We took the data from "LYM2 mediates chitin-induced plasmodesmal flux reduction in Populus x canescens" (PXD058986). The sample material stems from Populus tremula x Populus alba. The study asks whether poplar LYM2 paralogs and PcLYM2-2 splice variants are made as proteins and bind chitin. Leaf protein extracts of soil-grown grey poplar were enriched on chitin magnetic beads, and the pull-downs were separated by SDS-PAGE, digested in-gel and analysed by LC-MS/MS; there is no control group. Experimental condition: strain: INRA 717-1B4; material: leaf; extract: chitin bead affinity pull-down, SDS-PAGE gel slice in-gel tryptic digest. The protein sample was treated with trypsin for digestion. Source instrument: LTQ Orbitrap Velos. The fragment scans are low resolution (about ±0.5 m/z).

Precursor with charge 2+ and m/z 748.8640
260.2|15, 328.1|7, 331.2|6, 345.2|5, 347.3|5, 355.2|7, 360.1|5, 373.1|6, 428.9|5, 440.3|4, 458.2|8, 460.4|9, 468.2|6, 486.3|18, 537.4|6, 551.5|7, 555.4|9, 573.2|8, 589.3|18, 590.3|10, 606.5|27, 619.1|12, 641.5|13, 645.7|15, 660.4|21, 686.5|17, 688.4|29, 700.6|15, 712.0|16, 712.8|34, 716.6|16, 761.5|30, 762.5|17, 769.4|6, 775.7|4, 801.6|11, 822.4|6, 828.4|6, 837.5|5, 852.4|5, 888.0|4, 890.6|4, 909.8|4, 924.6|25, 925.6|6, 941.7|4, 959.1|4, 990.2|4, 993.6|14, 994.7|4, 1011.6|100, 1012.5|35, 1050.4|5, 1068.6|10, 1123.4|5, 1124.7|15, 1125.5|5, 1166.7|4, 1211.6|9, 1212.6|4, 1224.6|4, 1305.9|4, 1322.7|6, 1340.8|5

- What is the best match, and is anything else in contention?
  SGDLISYTAEEGVR
Certainty: confident, 99%

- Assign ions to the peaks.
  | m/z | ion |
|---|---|
| 260.2 | b3 |
| 331.2 | y3 |
| 345.2 | a4 |
| 355.2 | b4-H2O |
| 373.1 | b4 |
| 460.4 | y4 |
| 468.2 | b5-H2O |
| 486.3 | b5 |
| 555.4 | b6-H2O |
| 589.3 | y5 |
| 660.4 | y6 |
| 761.5 | y7 |
| 762.5 | y7+i |
| 837.5 | b8 |
| 890.6 | b9-H2O |
| 924.6 | y8 |
| 925.6 | y8+i |
| 993.6 | y9-H2O |
| 994.7 | y9-H2O+i |
| 1011.6 | y9 |
| 1012.5 | y9+i |
| 1124.7 | y10 |
| 1125.5 | y10+i |
| 1166.7 | b11 |
| 1322.7 | b13 |

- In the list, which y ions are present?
  y3, y4, y5, y6, y7, y8, y9 and y10.

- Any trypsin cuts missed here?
  No site was missed.

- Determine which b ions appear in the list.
  b3, b4, b5, b8, b11 and b13.